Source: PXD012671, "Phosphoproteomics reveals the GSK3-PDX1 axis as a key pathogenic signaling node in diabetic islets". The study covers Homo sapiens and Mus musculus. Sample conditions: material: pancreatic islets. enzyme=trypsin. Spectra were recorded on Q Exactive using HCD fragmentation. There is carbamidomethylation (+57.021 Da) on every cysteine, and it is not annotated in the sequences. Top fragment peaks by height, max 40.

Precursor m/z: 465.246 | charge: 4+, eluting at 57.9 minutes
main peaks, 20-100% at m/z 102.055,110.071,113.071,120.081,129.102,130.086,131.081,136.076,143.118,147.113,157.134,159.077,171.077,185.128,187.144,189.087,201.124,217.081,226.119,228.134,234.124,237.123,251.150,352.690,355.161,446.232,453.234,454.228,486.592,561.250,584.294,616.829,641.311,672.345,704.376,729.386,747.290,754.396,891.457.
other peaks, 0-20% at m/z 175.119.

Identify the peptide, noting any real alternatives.
LASEPQEVLHIGSAHNR
ID confidence: 99%

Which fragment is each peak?
641.311 y6
157.134 a2
110.071 imm. H
486.592 y13(3+)
729.386 y13(2+)
189.087 int SE-CO
754.396 y7
185.128 b2
131.081 int AS-CO
226.119 int PQ
159.077 int AS
891.457 y8
672.345 b13-H2O(2+)
355.161 int EPQ
616.829 y11(2+)
704.376 int PQEVLH
446.232 y8(2+)
217.081 int SE
584.294 y5
251.150 int LH
102.055 imm. E
454.228 int PQEV
175.119 y1

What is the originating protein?
PDZ and LIM domain protein 1 (PDLIM1, O00151, Homo sapiens), residues 106 to 122; the same sequence is also encoded elsewhere (other genes: 1).

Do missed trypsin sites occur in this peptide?
No site was missed.

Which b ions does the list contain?
b2.

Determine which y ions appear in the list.
y1, y5, y6, y7, y8, y11 and y13.